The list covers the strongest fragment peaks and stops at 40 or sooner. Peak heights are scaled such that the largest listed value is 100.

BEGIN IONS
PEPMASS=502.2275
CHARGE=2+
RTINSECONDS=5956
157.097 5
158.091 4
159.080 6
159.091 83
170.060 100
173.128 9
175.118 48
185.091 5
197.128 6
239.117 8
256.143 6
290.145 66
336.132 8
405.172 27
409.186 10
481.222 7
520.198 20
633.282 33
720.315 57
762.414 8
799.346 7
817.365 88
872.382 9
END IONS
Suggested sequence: WPSLDDDR [confident, 99%]
Chemical formula: C43H62N12O16
Theoretical neutral mass: 1002.4407 Da
Intensity explained: 73%
Cleavages seen: 7 of 7
From protein: Dihydroxy-acid dehydratase (ilvD, Q9I6E0)
Residues: 395-402
Observed mass: 1002.440 Da
Order not fixed by the main ion series: none
Ion assignments: int. PS-CO = 157.097, y1-NH3 = 158.091, immonium W = 159.091, y1 = 175.118, int. PS = 185.091, a2 = 256.143, y2 = 290.145, y3 = 405.172, y7(2+) = 409.186, y4 = 520.198, y5 = 633.282, y6 = 720.315, y7 = 817.365

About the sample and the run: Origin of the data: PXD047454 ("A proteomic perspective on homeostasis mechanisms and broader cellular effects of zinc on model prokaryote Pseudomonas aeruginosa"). This sample is of Pseudomonas aeruginosa PAO1 origin. Sample details: material: cells; medium: M9 minimal medium; time: 16 h (mid-log phase). Proteins were cut into peptides with trypsin. Mass spectrometer: Q Exactive.